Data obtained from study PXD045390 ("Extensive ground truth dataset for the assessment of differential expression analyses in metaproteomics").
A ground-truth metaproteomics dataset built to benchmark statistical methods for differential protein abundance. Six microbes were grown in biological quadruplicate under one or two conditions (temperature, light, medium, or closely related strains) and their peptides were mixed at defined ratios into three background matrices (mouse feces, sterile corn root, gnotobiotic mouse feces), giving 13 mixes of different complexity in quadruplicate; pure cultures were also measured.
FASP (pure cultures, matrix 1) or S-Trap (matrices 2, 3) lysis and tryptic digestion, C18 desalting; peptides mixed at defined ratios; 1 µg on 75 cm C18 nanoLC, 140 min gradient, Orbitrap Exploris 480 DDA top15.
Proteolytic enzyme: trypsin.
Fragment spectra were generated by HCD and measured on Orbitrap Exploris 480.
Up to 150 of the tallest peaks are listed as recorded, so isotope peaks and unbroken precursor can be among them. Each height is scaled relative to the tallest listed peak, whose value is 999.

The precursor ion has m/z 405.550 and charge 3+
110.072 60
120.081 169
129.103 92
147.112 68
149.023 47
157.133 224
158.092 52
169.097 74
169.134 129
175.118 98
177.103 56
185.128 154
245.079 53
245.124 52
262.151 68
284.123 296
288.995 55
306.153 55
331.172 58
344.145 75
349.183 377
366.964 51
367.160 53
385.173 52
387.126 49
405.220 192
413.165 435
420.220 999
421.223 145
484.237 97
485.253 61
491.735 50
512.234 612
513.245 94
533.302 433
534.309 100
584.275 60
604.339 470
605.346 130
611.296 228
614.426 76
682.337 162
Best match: PADEVVALASSR
Assignment confidence: 0.99
PTMs: none
Molecular formula: C51H87N15O19
Calculated mass: 1213.6303 Da
Share of listed intensity explained: 79%
Bond coverage: 10 of 11
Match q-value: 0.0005
Neutral mass: 1213.628 Da
Peptide ends: one end was not made by the enzyme
Order not shown by the fragments: P1-A2
Matched peaks: y4 (420.22), b5 (512.23), y6 (604.34), b4 (413.17), y5 (533.30), y3 (349.18), b3 (284.12), b6 (611.30), AL-CO internal (157.13), b7 (682.34), AL internal (185.13), y4 isotope (421.22), y6 isotope (605.35), y5 isotope (534.31), y1 (175.12), a5 (484.24), DEV internal (344.15), b2 (169.10), y2 (262.15), y3-H2O (331.17), y1-NH3 (158.09), a4 (385.17), y2-NH3 (245.12)